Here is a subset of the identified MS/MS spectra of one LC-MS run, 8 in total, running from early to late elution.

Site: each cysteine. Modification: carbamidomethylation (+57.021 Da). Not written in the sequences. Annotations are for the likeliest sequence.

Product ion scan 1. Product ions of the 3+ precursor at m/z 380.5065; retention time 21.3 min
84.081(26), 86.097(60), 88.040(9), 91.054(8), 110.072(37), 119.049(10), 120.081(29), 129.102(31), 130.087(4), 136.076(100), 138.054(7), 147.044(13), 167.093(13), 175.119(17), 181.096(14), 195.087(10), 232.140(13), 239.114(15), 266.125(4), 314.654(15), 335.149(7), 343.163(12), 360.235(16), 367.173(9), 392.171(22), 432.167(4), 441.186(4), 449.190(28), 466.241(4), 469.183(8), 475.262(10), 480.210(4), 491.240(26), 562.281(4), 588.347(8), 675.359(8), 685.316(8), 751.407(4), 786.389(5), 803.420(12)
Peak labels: 175.119 -> y1, 232.140 -> y2, 392.171 -> y3, 491.240 -> y4, 314.654 -> y5++, 685.316 -> y6, 343.163 -> y6++, 480.210 -> y8-NH3++, 110.072 -> imm H, 136.076 -> imm Y
Putative IDs:
#1 YQYGHVCGR: 99%
Precursor mass error: -0.1 ppm
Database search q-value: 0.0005
Protein: Uncharacterized protein (DPMN_025763, A0A9D4LS31)
Species: Dreissena polymorpha
Probably co-isolated: VTHQLINCR (3+, m/z 380.87): 335.149 -> y2, 449.190 -> y3, 466.241 -> b4, 562.281 -> y4, 675.359 -> y5, 803.420 -> y6

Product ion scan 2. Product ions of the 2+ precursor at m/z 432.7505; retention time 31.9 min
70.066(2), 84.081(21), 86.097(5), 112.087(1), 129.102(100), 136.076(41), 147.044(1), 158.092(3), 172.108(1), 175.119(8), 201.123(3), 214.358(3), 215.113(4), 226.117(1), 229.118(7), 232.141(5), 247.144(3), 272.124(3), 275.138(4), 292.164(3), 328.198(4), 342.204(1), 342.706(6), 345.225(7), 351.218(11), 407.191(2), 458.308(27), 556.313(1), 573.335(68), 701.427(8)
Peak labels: 175.119 -> y1, 232.141 -> y2, 345.225 -> y3, 458.308 -> y4, 573.335 -> y5, 701.427 -> y6, 351.218 -> y6++, 292.164 -> b2, 407.191 -> b3, 158.092 -> y1-NH3, 215.113 -> y2-NH3, 328.198 -> y3-NH3, 556.313 -> y5-NH3, 342.706 -> y6-NH3++, 275.138 -> b2-NH3, 201.123 -> DL-CO internal, 229.118 -> DL internal, 342.204 -> DLL internal, 84.081 -> imm K-NH3, 86.097 -> imm L/I, 112.087 -> imm R-NH3, 136.076 -> imm Y
Putative IDs:
#1 YKDLLGR: 99%
Precursor mass error: -0.1 ppm
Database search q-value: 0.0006
Protein: NTR domain-containing protein (DPMN_172131, A0A9D4E2J1)
Species: Dreissena polymorpha

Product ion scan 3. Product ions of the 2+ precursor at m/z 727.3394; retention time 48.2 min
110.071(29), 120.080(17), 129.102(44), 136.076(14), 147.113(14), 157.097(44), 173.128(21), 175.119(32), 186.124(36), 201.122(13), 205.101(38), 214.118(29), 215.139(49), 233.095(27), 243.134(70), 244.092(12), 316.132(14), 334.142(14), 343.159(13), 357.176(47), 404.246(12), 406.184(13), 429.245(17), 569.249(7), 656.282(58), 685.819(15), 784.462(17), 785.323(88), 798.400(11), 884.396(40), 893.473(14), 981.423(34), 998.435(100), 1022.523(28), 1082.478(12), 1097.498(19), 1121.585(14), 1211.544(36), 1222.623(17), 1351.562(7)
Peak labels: 175.119 -> y1, 406.184 -> y3, 569.249 -> y4, 656.282 -> y5, 785.323 -> y6, 884.396 -> y7, 998.435 -> y8, 1097.498 -> y9, 1211.544 -> y10, 243.134 -> b2, 357.176 -> b3, 798.400 -> b7, 215.139 -> a2, 186.124 -> NV-CO internal, 214.118 -> NV internal, 244.092 -> EN internal, 343.159 -> ENV internal, 136.076 -> imm Y
Putative IDs:
#1 IENVNVESYACR: 99%
Precursor mass error: -1.7 ppm
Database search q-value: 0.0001
Protein: FAD-binding PCMH-type domain-containing protein (DPMN_056899, A0A9D4HU16)
Species: Dreissena polymorpha

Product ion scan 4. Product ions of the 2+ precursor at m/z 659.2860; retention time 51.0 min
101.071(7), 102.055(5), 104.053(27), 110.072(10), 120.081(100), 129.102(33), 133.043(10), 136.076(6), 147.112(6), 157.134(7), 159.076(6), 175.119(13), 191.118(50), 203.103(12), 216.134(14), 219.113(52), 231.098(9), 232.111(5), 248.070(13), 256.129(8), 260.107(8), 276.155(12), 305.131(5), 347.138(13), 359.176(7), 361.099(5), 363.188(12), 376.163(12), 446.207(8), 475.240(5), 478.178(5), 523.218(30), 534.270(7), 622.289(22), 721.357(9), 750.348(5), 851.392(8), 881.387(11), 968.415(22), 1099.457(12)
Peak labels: 276.155 -> y2, 363.188 -> y3, 523.218 -> y4, 622.289 -> y5, 721.357 -> y6, 881.387 -> y7, 968.415 -> y8, 1099.457 -> y9, 219.113 -> b2, 191.118 -> a2, 216.134 -> SK internal, 232.111 -> CV-CO internal, 248.070 -> SC internal, 260.107 -> CV internal, 347.138 -> SCV internal, 359.176 -> CVV internal, 376.163 -> CSK internal, 446.207 -> SCVV internal, 478.178 -> MSCV internal, 102.055 -> imm E, 104.053 -> imm M, 120.081 -> imm F, 133.043 -> imm C(cam)
Putative IDs:
#1 FAMSCVVCSKE: 99%
Precursor mass error: +0.9 ppm
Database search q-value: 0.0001
Protein: Uncharacterized protein (DPMN_066041, A0A9D4BUP2)
Species: Dreissena polymorpha

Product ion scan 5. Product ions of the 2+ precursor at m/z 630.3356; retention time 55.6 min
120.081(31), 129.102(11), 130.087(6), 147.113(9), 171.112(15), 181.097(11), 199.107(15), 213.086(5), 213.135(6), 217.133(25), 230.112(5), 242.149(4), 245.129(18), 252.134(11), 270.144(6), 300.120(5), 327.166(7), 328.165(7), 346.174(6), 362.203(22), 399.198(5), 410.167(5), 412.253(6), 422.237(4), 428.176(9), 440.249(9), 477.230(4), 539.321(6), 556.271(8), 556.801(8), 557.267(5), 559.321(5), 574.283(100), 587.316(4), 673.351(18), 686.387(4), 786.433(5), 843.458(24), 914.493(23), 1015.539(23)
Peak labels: 147.113 -> y1, 362.203 -> y3, 477.230 -> y4, 574.283 -> y5, 673.351 -> y6, 786.433 -> y7, 843.458 -> y8, 914.493 -> y9, 1015.539 -> y10, 556.801 -> y11++, 245.129 -> b2, 346.174 -> b3, 587.316 -> b6, 686.387 -> b7, 129.102 -> y1-H2O, 130.087 -> y1-NH3, 556.271 -> y5-H2O, 328.165 -> b3-H2O, 399.198 -> b4-H2O, 217.133 -> a2, 559.321 -> a6, 171.112 -> GL internal, 181.097 -> PT-H2O internal, 199.107 -> PT internal, 213.086 -> PD internal, 230.112 -> TAG internal, 242.149 -> AGL internal, 252.134 -> PTA-H2O internal, 270.144 -> PTA internal, 300.120 -> PDS internal, 327.166 -> PTAG internal, 428.176 -> PDSQ internal, 440.249 -> PTAGL internal, 539.321 -> PTAGLV internal, 120.081 -> imm F
Putative IDs:
#1 FPTAGLVPDSQK: 99%
Precursor mass error: +0.7 ppm
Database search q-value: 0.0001
Protein: Uncharacterized protein (DPMN_108715, A0A9D4K9F4)
Species: Dreissena polymorpha

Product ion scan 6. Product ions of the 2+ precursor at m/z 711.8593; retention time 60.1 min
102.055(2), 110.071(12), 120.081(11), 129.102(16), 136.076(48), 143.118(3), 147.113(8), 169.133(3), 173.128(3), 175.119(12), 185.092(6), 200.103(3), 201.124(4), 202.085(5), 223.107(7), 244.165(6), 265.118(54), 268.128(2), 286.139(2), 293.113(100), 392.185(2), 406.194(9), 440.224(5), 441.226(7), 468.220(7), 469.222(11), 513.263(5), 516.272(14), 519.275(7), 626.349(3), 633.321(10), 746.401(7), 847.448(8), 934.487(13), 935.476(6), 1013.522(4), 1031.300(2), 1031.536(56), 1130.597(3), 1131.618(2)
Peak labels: 147.113 -> y1, 406.194 -> y4, 519.275 -> y5, 633.321 -> y6, 746.401 -> y7, 847.448 -> y8, 934.487 -> y9, 1031.536 -> y10, 516.272 -> y10++, 1130.597 -> y11, 293.113 -> b2, 392.185 -> b3, 129.102 -> y1-H2O, 1013.522 -> y10-H2O, 265.118 -> a2, 185.092 -> PS internal, 268.128 -> PST-H2O internal, 286.139 -> PST internal, 513.263 -> PSTLN internal, 626.349 -> PSTLNL internal, 102.055 -> imm E, 136.076 -> imm Y
Putative IDs:
#1 YEVPSTLNLGSDK: 99%
Precursor mass error: +0.2 ppm
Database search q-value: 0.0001
Protein: Maltase (DPMN_083432, A0A9D3Y8W0)
Species: Dreissena polymorpha

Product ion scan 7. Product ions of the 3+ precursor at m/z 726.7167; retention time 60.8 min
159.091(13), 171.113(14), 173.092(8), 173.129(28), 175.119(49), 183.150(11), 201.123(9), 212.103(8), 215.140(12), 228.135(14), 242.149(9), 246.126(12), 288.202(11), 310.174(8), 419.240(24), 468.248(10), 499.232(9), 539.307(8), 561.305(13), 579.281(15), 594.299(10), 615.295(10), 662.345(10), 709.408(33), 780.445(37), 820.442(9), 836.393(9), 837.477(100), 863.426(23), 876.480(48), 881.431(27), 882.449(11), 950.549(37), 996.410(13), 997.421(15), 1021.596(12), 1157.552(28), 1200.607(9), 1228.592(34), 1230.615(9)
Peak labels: 175.119 -> y1, 539.307 -> y4, 709.408 -> y6, 780.445 -> y7, 837.477 -> y8, 419.240 -> y8++, 950.549 -> y9, 1021.596 -> y10, 881.431 -> b8, 1157.552 -> b10, 579.281 -> b10++, 1228.592 -> b11, 863.426 -> b8-H2O, 662.345 -> b12-H2O++, 173.092 -> a2, 171.113 -> VA internal, 242.149 -> LQ internal
Putative IDs:
#1 EAQERPVAFEALGAGLQHVR: 90%
Precursor mass error: -2.7 ppm
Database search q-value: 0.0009
Protein: Uncharacterized protein (DPMN_113168, A0A9D4KHY8)
Species: Dreissena polymorpha

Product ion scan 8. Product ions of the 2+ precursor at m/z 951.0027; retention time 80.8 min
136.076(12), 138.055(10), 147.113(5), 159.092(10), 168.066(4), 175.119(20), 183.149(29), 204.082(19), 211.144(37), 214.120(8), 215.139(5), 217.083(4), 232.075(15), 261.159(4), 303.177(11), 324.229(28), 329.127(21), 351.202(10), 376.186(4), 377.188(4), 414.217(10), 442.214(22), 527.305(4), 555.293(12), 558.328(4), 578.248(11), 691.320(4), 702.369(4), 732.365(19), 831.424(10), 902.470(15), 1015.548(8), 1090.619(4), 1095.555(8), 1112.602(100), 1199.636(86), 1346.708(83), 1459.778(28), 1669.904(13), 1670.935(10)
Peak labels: 175.119 -> y1, 303.177 -> y2, 732.365 -> y6, 831.424 -> y7, 902.470 -> y8, 1015.548 -> y9, 1112.602 -> y10, 1199.636 -> y11, 1346.708 -> y12, 1459.778 -> y13, 1669.904 -> y15, 232.075 -> b2, 329.127 -> b3, 442.214 -> b4, 555.293 -> b5, 702.369 -> b6, 414.217 -> y3-H2O, 204.082 -> a2, 183.149 -> PL-CO internal, 211.144 -> PL internal, 214.120 -> VN internal, 261.159 -> LF internal, 324.229 -> PLL internal, 558.328 -> PLLFS internal
Putative IDs:
#1 CAPLLFSPIAVSVNEQR: 99%
Precursor mass error: +1.7 ppm
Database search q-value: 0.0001
Protein: Lipoxygenase domain-containing protein (DPMN_013206, A0A9D4S276)
Species: Dreissena polymorpha

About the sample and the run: Sampled organism(s): Dreissena polymorpha. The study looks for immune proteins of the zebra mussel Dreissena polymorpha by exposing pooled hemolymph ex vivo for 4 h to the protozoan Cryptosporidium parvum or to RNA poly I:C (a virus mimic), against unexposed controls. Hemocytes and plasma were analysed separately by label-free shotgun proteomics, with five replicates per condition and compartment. enzyme=trypsin. The instrument was Q Exactive HF.